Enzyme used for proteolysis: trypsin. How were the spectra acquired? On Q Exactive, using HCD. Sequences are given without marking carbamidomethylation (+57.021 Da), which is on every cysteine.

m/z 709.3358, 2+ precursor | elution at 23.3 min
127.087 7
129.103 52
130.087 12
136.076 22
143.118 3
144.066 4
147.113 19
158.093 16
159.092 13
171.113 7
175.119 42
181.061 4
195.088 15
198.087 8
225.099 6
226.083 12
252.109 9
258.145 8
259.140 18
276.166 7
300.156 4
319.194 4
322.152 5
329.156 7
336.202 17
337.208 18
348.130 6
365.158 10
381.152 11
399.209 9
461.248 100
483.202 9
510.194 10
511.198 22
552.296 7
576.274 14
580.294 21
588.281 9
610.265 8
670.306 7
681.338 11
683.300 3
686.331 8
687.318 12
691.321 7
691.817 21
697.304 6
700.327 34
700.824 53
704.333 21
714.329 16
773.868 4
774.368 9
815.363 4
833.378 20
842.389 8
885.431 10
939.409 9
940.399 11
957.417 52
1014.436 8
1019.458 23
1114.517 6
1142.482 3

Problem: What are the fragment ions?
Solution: [(175.119, "y1"), (276.166, "y2"), (461.248, "y4"), (576.274, "y5"), (704.333, "y6"), (833.378, "y7"), (1019.458, "y8"), (588.281, "y9²⁺"), (399.209, "b3"), (714.329, "b5"), (842.389, "b6"), (957.417, "b7"), (1014.436, "b8"), (1142.482, "b9"), (158.093, "y1-NH3"), (259.140, "y2-NH3"), (686.331, "y6-H2O"), (815.363, "y7-H2O"), (225.099, "b2-H2O"), (226.083, "b2-NH3"), (697.304, "b5-NH3"), (939.409, "b7-H2O"), (940.399, "b7-NH3"), (700.327, "p-H2O²⁺"), (700.824, "p-NH3²⁺"), (159.092, "W immonium")]

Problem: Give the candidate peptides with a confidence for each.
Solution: QNRWEQDGQTR (99%)

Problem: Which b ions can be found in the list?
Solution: b3, b5, b6, b7, b8 and b9.